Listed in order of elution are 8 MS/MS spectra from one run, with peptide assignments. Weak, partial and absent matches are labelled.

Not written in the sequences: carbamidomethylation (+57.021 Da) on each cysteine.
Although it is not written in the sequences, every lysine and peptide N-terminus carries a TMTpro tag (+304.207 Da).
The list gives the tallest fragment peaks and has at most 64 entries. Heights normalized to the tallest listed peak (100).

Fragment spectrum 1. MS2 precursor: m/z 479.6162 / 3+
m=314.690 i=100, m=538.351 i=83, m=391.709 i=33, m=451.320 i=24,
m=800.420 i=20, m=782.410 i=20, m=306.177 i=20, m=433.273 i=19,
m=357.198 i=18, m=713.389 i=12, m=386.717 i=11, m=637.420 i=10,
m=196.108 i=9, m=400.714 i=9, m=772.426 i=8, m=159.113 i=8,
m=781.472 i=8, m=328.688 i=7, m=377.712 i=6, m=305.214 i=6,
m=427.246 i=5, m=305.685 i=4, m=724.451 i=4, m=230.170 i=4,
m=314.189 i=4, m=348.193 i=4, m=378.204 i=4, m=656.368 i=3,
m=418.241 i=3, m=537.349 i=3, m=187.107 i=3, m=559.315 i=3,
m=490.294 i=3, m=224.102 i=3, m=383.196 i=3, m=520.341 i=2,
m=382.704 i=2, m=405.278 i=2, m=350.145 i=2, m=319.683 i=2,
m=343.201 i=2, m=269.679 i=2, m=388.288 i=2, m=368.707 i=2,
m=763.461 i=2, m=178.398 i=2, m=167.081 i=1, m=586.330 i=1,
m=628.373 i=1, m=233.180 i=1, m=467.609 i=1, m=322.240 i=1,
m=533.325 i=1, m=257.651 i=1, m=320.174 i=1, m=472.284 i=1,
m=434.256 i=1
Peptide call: QGS[Dehydrated]PGSVSK
Probability: 0.90
Calculated monoisotopic mass: 1435.8280 Da; Observed mass: 1435.827 Da; Order not shown by the fragments: none
Fragment annotation:
159.11  int(SV-CO)
167.08  int(S[Dehydrated]P)
187.11  int(SV)
224.10  int(GS[Dehydrated]P)
269.68  y2++
305.21  cleaved tag
405.28  a1
433.27  b1
451.32  y1
472.28  b2-H2O
490.29  b2
520.34  y2-H2O
538.35  y2
559.32  b3
628.37  a4
637.42  y3
656.37  b4
713.39  b5
724.45  y4
763.46  y5-H2O
772.43  a6
781.47  y5
782.41  b6-H2O
800.42  b6

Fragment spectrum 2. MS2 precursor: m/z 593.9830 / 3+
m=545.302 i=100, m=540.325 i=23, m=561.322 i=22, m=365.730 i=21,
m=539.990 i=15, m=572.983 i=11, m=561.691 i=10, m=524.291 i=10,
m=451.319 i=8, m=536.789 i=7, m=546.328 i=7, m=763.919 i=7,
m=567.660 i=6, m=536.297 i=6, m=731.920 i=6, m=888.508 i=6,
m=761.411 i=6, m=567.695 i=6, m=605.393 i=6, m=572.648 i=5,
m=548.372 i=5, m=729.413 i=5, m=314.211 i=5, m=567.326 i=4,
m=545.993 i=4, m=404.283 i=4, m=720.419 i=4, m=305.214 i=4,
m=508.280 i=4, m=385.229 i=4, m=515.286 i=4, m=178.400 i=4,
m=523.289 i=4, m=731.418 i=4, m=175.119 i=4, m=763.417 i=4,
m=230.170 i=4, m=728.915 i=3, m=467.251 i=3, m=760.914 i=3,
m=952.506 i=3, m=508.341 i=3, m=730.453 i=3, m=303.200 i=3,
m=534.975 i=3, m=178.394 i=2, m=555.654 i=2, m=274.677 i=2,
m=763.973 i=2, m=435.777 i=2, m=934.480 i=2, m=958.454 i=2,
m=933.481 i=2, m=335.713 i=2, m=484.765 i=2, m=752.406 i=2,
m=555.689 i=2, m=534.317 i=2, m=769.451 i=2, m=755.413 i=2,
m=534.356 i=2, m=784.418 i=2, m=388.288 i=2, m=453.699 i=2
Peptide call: SRLS[Phospho]PAGEM[Oxidation]K
Probability: 0.40
Observed mass: 1778.927 Da
Fragment annotation:
274.68  b2++
305.21  cleaved tag
365.73  b4-H3PO4++
451.32  y1
534.36  y2-CH4SO
561.32  p-H3PO4+++
572.65  p-CH4SO+++
720.42  y4-CH4SO
730.45  b4-H3PO4
784.42  y4
888.51  y6-CH4SO
952.51  y6

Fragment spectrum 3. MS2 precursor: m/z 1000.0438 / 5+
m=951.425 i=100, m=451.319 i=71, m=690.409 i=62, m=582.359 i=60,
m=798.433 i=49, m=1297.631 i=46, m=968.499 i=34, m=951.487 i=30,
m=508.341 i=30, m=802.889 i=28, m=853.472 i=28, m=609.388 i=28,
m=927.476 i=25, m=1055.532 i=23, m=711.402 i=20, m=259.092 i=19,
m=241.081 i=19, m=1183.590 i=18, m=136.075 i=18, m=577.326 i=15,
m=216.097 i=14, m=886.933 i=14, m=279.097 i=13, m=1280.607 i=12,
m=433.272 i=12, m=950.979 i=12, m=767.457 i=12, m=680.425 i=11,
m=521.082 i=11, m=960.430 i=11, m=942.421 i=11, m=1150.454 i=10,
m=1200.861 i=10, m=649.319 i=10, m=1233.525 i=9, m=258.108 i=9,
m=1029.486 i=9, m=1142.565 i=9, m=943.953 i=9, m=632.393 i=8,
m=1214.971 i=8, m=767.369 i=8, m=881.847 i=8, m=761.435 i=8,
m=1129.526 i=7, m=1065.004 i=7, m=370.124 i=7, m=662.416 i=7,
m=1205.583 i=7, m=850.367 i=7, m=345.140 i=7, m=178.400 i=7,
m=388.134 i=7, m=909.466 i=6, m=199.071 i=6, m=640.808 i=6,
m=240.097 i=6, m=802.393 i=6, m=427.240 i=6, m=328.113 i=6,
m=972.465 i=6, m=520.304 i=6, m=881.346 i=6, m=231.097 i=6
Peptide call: QSGLYDSQNPPTVNNCAQDRES[Phospho]PDGSYTEEQSQESEMK picked at isotope +2
Probability: 0.60
Other contenders: QSGLYDSQNPPTVNNCAQDRESPDGS[Phospho]YTEEQSQESEMK picked at isotope +2 [0.15]; QSGLYDSQNPPT[Phospho]VNNCAQDRESPDGSYTEEQSQESEMK picked at isotope +2 [0.05]; QSGLYDSQNPPTVNNCAQDRESPDGSYT[Phospho]EEQSQESEMK picked at isotope +2 [0.05]
The doubt is over which residue is modified.
Observed mass: 4995.183 Da (M+2 peak)
Fragment annotation (first sequence):
136.08  immonium Y
216.10  int(SQ)
231.10  int(TE)
240.10  int(EQ-H2O)
241.08  int(EE-H2O)
258.11  int(EQ)
259.09  int(EE)
279.10  int(YD)
345.14  int(EQS)
433.27  b1
451.32  y1
520.30  b2
577.33  b3
582.36  y2
662.42  a4
690.41  b4
711.40  y3
798.43  y4
853.47  b5
909.47  y5-H2O
927.48  y5
960.43  y14-NH3++
968.50  b6
1055.53  b7
1142.57  y7
1183.59  b8
1280.61  b9-NH3
1297.63  b9

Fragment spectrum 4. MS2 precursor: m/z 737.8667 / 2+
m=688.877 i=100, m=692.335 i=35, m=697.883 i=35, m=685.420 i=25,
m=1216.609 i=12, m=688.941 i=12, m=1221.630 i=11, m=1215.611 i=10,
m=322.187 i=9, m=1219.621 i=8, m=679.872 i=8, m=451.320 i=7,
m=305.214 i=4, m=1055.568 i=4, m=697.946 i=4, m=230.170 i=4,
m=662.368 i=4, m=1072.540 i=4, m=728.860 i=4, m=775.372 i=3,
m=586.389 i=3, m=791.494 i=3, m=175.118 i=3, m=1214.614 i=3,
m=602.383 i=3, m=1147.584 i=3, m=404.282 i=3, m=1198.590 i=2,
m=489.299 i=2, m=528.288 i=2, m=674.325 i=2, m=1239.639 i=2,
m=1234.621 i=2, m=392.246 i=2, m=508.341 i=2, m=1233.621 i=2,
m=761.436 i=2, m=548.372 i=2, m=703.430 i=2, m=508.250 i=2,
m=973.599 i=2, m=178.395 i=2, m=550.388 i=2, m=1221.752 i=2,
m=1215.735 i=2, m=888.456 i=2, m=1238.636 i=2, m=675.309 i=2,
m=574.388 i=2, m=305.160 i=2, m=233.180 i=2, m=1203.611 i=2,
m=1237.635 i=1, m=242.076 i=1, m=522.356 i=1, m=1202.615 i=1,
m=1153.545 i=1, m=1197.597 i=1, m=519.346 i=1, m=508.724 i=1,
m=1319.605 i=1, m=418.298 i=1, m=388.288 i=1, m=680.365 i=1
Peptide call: PSLT[Phospho]PSGEFR
Probability: 0.98
Calculated monoisotopic mass: 1473.7190 Da; Observed mass: 1473.719 Da; Order not shown by the fragments: P1-S2, P5-S6, G7-E8
Fragment annotation:
175.12  y1
305.16  y2-NH3
305.21  cleaved tag
322.19  y2
489.30  b2
508.25  y4
574.39  a3
602.38  b3
674.33  y6-H2O
675.31  y6-NH3
685.42  b4-H3PO4
688.88  p-H3PO4++
692.34  y6
728.86  p-H2O++
775.37  y7-H3PO4
888.46  y8-H3PO4
1055.57  b8-H3PO4
1153.55  b8

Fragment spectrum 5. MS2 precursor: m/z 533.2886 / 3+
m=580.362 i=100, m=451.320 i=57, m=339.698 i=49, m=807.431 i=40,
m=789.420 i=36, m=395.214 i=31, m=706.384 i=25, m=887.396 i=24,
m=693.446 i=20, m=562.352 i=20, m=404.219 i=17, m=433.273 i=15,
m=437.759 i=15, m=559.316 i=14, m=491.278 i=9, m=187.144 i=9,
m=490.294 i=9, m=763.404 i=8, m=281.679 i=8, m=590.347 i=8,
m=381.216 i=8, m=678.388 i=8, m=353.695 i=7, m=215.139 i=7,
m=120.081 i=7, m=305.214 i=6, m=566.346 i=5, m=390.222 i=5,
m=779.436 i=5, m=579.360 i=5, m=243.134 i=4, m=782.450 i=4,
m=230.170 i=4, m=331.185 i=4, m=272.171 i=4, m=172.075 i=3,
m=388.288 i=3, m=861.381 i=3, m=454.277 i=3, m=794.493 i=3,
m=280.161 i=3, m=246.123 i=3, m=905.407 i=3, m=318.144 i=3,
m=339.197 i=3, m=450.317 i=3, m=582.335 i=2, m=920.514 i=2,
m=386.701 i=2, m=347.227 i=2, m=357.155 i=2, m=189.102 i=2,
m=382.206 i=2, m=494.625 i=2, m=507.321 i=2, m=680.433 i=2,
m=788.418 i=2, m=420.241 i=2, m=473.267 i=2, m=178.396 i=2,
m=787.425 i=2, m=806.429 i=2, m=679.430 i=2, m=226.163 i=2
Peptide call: QGS[Phospho]FTIEK
Probability: 0.99
Calculated monoisotopic mass: 1596.8410 Da; Observed mass: 1596.844 Da; Order not shown by the fragments: S3-F4
Fragment annotation:
120.08  immonium F
187.14  int(TI-CO)
215.14  int(TI)
226.16  y1++
243.13  int(IE)
281.68  y2-H2O++
305.21  cleaved tag
347.23  y3++
433.27  b1
451.32  y1
473.27  b2-NH3
490.29  b2
559.32  b3-H3PO4
562.35  y2-H2O
580.36  y2
693.45  y3
706.38  b4-H3PO4
794.49  y4
807.43  b5-H3PO4
887.40  b5-H2O
905.41  b5
920.51  b6-H3PO4

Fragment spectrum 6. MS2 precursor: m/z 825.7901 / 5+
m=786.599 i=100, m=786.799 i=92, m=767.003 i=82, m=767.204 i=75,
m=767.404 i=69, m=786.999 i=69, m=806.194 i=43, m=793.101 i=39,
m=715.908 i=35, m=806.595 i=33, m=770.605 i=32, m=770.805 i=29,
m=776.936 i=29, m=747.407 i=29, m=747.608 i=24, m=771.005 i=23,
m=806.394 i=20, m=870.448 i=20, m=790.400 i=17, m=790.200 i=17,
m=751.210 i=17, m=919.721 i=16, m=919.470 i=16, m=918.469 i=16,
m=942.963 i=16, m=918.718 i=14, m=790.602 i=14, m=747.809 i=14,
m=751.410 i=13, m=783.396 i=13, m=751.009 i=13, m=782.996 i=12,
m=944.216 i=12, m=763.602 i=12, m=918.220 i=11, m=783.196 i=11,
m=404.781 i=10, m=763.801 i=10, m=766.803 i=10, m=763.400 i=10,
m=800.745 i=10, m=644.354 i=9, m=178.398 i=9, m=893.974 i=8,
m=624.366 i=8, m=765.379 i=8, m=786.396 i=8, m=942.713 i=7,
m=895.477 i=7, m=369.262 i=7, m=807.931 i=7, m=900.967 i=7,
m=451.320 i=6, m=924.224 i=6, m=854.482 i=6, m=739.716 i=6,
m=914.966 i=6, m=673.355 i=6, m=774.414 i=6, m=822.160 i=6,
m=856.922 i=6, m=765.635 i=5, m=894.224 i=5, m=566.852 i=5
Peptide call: KAPS[Phospho]ASDS[Phospho]DS[Phospho]KADS[Phospho]DGAKPEPVAMAR
Probability: 0.60
Other contenders: KAPSAS[Phospho]DS[Phospho]DS[Phospho]KADS[Phospho]DGAKPEPVAMAR [0.20]
The doubt is over which residue is modified.
Observed mass: 4123.914 Da
Fragment annotation (first sequence):
369.26  b1++
404.78  b2++
566.85  b6-H3PO4++
624.37  b7-H3PO4++
644.35  y6
673.36  b7++
715.91  y11++
765.38  b9-H3PO4++
806.19  p-H3PO4^5
806.39  p-H3PO4^5 isotope
806.60  p-H3PO4^5 2nd isotope
807.93  y13-H3PO4++
856.92  y13++
870.45  y8
900.97  y15-H3PO4++

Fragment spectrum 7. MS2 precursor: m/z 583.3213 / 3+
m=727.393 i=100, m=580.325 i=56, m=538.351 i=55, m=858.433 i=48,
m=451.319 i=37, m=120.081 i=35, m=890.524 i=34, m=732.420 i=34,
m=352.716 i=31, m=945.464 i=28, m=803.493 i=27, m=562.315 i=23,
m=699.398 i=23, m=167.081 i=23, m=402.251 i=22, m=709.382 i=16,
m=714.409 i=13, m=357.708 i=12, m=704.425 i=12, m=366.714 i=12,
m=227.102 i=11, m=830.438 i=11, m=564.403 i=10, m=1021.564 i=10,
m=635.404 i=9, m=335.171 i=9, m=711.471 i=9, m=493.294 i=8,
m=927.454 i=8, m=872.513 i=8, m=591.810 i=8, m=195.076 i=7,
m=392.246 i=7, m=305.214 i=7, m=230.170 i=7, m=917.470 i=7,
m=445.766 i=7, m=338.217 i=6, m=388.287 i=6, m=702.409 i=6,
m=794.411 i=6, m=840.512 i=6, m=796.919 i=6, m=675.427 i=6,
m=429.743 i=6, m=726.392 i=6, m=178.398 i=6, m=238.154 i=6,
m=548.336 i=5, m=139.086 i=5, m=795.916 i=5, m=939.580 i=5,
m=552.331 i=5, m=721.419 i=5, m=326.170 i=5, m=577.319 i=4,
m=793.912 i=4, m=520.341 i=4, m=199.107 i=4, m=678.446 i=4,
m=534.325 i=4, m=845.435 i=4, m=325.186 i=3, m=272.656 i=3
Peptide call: STSFMSVS[Dehydrated]PSK
Probability: 0.90
Calculated monoisotopic mass: 1746.9472 Da; Observed mass: 1746.942 Da; Order not shown by the fragments: none
Fragment annotation:
120.08  immonium F
139.09  int(S[Dehydrated]P-CO)
167.08  int(S[Dehydrated]P)
305.21  cleaved tag
352.72  y4++
392.25  b1
402.25  y5++
445.77  y6++
451.32  y1
493.29  b2
520.34  y2-H2O
538.35  y2
552.33  a3
562.32  b3-H2O
577.32  p-H2O+++
580.33  b3
635.40  y3
699.40  a4
704.43  y4
709.38  b4-H2O
727.39  b4
803.49  y5
830.44  a5
858.43  b5
872.51  y6-H2O
890.52  y6
917.47  a6
927.45  b6-H2O
945.46  b6
1021.56  y7

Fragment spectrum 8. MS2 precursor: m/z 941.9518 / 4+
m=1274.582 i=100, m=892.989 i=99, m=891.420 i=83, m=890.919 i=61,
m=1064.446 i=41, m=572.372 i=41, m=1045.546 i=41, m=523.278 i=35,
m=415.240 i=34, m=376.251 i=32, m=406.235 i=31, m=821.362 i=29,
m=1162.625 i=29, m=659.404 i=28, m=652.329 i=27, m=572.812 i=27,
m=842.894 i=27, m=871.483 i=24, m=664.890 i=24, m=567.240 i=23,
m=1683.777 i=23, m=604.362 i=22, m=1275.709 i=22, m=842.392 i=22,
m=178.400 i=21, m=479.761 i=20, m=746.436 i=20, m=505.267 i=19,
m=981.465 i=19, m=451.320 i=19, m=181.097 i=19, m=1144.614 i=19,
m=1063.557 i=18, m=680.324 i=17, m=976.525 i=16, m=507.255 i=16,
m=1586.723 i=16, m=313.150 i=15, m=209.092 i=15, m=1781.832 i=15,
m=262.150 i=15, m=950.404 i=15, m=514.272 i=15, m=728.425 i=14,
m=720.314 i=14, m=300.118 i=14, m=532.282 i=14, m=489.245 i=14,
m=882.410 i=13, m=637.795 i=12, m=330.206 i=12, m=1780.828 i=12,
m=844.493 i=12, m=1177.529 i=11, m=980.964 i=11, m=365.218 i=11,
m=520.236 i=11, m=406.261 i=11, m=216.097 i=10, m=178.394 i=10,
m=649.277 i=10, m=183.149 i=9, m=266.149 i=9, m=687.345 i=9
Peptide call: APVSSTESVIQSNTPT[Phospho]PPPSQPLNETAEEESR picked at isotope +1
Probability: 0.60
Other contenders: APVSSTESVIQSNT[Phospho]PTPPPSQPLNETAEEESR picked at isotope +1 [0.20]; APVSSTESVIQS[Phospho]NTPTPPPSQPLNETAEEESR picked at isotope +1 [0.10]; APVSSTESVIQSN[Deamidated]TPT[Phospho]PPPSQPLNETAEEESR [0.05]
Observed mass: 3763.778 Da (M+1 peak)
Fragment annotation (first sequence):
216.10  int(QS)
262.15  y2
313.15  int(NTP)
376.25  b1
507.26  int(PPPSQ)
520.24  y4
572.37  b3
637.80  y11++
649.28  y5
659.40  b4
720.31  y6
728.43  b5-H2O
746.44  b5
821.36  y7
842.39  y15++
842.89  y15++ isotope
882.41  y16-NH3++
890.92  y16++
891.42  y16++ isotope
950.40  y8
976.53  b7
980.96  y18-H3PO4++
981.47  y18-H3PO4++ isotope
1045.55  b8-H2O
1063.56  b8
1064.45  y9
1144.61  b9-H2O
1162.63  b9
1177.53  y10
1274.58  y11
1275.71  b10
1586.72  y14
1683.78  y15
1780.83  y16
1781.83  y16 isotope

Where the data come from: This one is from Homo sapiens. The study examines the dependency of acute leukemia cells on noncanonical PI3Kγ signaling, including PAK1 as a substrate, and the effects of the PI3Kγ inhibitor eganelisib. These runs are two injections of one TMTpro-18plex multiplexed phosphopeptide-enriched sample, so the conditions are mixed within each run. Conditions of this sample: extract: phosphopeptide enrichment (Fe-NTA). Digestion was done with trypsin. Fragmentation was carried out by HCD, with Orbitrap Fusion Lumos as the instrument.